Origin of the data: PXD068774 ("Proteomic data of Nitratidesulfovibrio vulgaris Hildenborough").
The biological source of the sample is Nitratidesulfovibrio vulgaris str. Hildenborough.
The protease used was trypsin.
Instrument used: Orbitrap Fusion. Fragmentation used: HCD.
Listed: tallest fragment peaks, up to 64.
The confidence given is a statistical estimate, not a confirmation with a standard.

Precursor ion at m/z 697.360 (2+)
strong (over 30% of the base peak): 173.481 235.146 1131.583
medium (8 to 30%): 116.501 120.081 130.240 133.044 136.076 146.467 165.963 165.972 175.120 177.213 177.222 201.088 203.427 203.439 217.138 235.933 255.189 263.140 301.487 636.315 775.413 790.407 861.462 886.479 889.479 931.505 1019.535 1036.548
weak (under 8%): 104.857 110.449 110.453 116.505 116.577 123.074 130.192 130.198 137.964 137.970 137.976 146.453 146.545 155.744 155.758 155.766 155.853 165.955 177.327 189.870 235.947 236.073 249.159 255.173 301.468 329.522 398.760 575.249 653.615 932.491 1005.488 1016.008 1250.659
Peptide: YVAEGVVEGMLAR, fairly confident, 90%
Matched intensity: 23% | Cleavages seen: 4 of 12 | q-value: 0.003 | Species: Nitratidesulfovibrio vulgaris | Residues whose order the peaks leave open: Y1-V2, A3-E4, G5-V6, V7-A12
Explained peaks: imm. Y at 136.076, y1 at 175.120, a2 at 235.146, b2 at 263.140, y7 at 775.413, y9 at 931.505, y11 at 1131.583